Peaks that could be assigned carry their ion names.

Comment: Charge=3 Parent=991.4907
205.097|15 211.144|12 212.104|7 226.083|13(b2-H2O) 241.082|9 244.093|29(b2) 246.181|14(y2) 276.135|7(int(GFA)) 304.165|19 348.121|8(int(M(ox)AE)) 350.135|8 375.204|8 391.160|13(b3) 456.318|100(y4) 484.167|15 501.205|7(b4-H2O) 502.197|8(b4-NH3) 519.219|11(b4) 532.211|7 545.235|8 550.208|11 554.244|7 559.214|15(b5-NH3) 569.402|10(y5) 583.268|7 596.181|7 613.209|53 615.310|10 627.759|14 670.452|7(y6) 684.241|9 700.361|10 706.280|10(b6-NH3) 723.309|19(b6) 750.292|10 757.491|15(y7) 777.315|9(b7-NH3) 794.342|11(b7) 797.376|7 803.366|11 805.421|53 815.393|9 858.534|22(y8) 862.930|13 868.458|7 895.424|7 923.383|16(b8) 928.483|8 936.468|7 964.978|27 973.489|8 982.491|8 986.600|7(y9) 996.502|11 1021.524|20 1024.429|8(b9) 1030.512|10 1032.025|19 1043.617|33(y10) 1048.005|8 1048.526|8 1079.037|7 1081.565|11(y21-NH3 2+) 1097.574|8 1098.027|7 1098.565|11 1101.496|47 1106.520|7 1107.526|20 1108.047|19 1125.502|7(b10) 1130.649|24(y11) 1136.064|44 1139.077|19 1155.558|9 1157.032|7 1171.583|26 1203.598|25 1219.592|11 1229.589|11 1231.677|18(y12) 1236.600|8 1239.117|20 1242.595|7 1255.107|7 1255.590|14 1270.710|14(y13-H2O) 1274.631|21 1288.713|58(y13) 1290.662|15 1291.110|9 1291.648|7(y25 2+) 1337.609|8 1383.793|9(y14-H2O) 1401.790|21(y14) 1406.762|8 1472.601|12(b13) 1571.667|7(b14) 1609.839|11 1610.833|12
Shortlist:
* QDFQGFAETTM(ox)AEVLGTSGQTSTLPLVK - confident, 99%
PTMs: oxidation on M11
Mass error: +0.6 ppm
Matched intensity: 39%
Cleavages seen: 21 of 27
Protein's organism: Ectocarpus siliculosus
Observed mass: 2971.450 Da

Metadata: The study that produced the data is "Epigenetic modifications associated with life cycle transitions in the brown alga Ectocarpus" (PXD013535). Derived from Ectocarpus siliculosus. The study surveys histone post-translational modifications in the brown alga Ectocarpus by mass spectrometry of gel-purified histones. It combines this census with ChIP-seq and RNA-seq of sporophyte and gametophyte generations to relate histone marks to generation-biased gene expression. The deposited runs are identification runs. Sample details: strain: Ec32; material: histones from isolated nuclei; extract: acid-extracted histones, SDS-PAGE gel band, protease digest. Proteolysis: trypsin. Instrument: Q Exactive HF-X; fragmentation: HCD.